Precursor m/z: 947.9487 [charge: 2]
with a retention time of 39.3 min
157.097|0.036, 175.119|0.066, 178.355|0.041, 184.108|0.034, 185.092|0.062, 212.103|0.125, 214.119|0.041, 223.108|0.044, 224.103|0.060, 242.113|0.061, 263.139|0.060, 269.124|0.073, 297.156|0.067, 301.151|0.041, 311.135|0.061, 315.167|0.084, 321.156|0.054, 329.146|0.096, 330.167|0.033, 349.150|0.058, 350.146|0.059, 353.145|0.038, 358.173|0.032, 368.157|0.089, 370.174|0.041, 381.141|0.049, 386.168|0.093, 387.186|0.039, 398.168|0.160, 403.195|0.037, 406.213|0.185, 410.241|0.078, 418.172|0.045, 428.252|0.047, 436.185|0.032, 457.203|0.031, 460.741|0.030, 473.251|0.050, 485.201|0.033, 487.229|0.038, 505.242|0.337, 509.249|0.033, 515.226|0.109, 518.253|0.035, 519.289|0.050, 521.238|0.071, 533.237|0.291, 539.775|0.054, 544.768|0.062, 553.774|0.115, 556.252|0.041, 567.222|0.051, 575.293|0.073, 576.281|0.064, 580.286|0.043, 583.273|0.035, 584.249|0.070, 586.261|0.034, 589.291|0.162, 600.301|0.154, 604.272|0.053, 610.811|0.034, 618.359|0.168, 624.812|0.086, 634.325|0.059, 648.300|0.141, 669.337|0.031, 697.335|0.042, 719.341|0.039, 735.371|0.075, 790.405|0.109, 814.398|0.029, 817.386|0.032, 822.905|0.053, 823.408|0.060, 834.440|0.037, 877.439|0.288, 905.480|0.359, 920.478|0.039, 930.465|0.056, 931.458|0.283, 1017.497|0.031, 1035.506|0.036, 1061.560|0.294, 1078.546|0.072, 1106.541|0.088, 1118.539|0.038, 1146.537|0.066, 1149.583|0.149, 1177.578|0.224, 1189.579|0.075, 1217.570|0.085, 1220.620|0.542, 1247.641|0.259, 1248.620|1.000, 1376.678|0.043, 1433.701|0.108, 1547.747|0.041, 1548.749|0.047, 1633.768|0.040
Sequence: YSPNGEWIASGDVSGTVR 0.99
Modified residues: none | Formula: C82H123N23O29 | Calculated monoisotopic mass: 1893.8857 Da | Explained intensity: 21% | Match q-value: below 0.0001 | Order not fixed by the main ion series: Y1-S2, I8-A9, G11-D12, S14-V17
Peak assignments: 175.119: y1; 519.289: y5; 618.359: y6; 790.405: y8; 877.439: y9; 1061.560: y11; 1247.641: y12; 1376.678: y13; 1433.701: y14; 1547.747: y15; 822.905: y16++; 930.465: y10-H2O; 931.458: y10-NH3; 814.398: y16-NH3++; 223.108: a2; 823.408: y16++ iso1; 1548.749: y15 iso1

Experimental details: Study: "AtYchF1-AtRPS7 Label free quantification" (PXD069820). The analysed material came from Arabidopsis thaliana. Enzyme: trypsin. Mass spectrometer Orbitrap Fusion Lumos, fragmentation HCD.